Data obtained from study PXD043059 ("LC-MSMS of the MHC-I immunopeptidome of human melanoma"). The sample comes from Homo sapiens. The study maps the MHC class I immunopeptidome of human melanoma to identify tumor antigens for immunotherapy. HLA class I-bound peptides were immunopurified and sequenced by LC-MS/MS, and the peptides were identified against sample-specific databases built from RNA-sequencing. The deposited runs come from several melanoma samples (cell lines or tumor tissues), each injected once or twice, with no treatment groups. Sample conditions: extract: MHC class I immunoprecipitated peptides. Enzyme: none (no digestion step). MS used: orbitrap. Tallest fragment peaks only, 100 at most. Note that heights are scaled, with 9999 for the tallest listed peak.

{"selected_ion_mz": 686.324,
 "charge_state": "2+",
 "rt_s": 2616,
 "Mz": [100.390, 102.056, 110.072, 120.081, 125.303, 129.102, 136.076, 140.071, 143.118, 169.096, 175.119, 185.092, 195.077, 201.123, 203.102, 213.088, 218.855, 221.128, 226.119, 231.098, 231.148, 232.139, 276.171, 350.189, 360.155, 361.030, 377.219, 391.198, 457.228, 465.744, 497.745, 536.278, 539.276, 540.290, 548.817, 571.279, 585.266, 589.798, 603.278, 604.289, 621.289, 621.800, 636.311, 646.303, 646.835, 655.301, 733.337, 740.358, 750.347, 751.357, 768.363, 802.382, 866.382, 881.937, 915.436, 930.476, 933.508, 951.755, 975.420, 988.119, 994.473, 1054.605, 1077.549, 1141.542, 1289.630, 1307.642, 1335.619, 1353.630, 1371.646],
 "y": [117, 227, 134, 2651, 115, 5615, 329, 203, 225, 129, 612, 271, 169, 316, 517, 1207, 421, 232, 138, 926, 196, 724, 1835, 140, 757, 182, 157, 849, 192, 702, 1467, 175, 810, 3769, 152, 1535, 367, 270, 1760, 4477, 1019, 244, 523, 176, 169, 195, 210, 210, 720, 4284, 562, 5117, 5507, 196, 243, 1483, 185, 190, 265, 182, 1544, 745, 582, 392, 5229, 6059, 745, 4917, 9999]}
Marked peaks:
| m/z | ion |
|---|---|
| 102.056 | a1 |
| 120.081 | immonium F |
| 175.119 | y1 |
| 203.102 | a2 |
| 213.088 | b2-18 |
| 231.098 | b2 |
| 232.139 | y2 |
| 360.155 | b3-18 |
| 377.219 | internal-TFK |
| 391.198 | internal-FKD |
| 465.744 | y8-64^2+ |
| 497.745 | y8^2+ |
| 539.276 | y9-64^2+ |
| 540.290 | y5-64 |
| 571.279 | y9^2+ |
| 589.798 | y10-64^2+ |
| 603.278 | b5-18 |
| 604.289 | y5 |
| 621.289 | b5 |
| 621.800 | y10^2+ |
| 740.358 | a6 |
| 750.347 | b6-18 |
| 751.357 | y6 |
| 768.363 | b6 |
| 802.382 | y7-64 |
| 866.382 | y7 |
| 930.476 | y8-64 |
| 994.473 | y8 |
| 1077.549 | y9-64 |
| 1141.542 | y9 |
| 1371.646 | precursor |
Top hit: ETFKDFPQM[+15.9949]GR [0.99]
PTMs: oxidation on M9
Molecular formula: C60H90N16O19S
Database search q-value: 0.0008
Neutral mass: 1370.633 Da